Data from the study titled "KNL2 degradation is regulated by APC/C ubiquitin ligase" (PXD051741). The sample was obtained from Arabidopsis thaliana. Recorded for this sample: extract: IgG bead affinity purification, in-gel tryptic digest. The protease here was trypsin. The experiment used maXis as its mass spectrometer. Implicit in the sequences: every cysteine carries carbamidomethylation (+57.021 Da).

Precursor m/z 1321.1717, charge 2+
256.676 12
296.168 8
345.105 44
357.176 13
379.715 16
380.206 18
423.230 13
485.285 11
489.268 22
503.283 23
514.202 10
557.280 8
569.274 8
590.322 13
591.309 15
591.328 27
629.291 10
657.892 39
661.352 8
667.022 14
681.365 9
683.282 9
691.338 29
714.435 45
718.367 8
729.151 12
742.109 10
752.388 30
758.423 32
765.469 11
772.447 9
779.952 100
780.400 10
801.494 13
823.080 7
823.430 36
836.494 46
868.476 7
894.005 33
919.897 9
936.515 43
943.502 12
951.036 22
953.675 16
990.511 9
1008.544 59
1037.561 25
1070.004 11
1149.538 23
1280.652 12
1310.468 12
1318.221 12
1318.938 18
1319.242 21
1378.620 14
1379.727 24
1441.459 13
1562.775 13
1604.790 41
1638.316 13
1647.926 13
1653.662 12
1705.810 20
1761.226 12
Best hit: [Delta:H(2)C(2)]-ANLQDLAALTGGEVITDELGMNLEK
Confidence: less likely, 30%
Ion assignments: b(9) = 936.515; y(15) = 1604.790; b(8) = 823.430; b(7) = 752.388; y(6) = 691.338; b(10) = 1037.561; b(14) = 1379.727; y(4) = 503.283; y(10) = 1149.538; y(16) = 1705.810; internal LQD = 357.176; b(13) = 1280.652; b(6) = 681.365